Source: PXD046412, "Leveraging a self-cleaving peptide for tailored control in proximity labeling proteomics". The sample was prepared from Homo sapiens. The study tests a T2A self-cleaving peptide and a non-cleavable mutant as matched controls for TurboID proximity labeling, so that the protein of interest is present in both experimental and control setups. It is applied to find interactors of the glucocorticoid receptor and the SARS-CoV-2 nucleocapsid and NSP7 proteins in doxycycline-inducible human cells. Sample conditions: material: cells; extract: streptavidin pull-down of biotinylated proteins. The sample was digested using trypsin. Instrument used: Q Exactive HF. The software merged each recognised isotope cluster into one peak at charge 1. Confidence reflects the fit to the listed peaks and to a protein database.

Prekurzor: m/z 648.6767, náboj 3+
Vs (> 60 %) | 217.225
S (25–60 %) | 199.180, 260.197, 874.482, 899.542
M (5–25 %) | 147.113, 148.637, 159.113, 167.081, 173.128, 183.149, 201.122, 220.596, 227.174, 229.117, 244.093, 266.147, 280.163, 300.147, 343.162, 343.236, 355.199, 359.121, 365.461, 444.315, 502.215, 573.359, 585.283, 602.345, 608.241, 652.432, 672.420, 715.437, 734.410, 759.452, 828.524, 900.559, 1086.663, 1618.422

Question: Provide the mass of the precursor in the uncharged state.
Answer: 1943.008 Da, from (m/z − 1.00728) × 3.

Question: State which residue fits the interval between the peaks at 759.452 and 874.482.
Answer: Spacing 115.030 -> aspartate (D), residue mass 115.027.

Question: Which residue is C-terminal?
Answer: Lysine, symbol K.

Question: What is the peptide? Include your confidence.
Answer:
#1 LLNEDLGDSLDSVEALLK [0.99]

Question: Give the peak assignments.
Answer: 147.113: y1; 260.197: y2; 444.315: y4; 573.359: y5; 672.420: y6; 759.452: y7; 874.482: y8; 227.174: b2; 585.283: b5; 199.180: a2